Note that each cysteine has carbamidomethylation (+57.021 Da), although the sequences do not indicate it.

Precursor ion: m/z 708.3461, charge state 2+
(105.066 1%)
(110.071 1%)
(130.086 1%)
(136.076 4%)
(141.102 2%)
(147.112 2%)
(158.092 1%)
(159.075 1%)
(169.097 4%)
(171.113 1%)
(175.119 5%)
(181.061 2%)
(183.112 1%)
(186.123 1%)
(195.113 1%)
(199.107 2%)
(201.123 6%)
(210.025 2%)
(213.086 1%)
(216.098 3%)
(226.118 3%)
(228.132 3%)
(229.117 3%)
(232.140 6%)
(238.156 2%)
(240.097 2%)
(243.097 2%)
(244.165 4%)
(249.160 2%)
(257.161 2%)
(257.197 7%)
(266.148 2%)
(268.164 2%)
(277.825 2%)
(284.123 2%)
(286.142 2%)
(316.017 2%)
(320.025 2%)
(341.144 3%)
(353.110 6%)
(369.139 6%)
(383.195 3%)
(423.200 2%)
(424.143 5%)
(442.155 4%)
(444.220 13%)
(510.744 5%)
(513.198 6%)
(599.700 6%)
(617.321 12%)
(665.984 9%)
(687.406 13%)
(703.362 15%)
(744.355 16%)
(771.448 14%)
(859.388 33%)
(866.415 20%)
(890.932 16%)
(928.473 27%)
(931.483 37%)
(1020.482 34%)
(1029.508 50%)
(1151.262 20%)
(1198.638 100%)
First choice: DLGTGLDTAQPDGR
How sure: 90%
Formula: C57H94N18O24 | Calculated monoisotopic mass: 1414.6688 Da | Explained intensity: 25% | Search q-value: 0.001 | From protein: phosphoglucomutase (alpha-D-glucose-1,6-bisphosphate-dependent) (CHLRE_01g012600v5, A0A2K3E5M7) | Residues: 572-585 | Species: Chlamydomonas reinhardtii
Peak identities:
158.092: y_1-NH3
175.119: y_1
201.123: a_2
216.098: GTG internal
229.117: b_2
232.140: y_2
286.142: b_3
341.144: QPD internal
444.220: y_4
744.355: y_7
859.388: y_8
1029.508: y_10

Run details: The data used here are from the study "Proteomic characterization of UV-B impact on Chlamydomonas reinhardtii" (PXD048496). Sampled organism(s): Chlamydomonas reinhardtii. Recorded for this sample: material: cells, membrane-enriched pellet; treatment: control (UV-B blocked); time: 16 h; medium: High Salt Medium. Proteins were cut into peptides with trypsin. Acquisition was done on Q Exactive HF.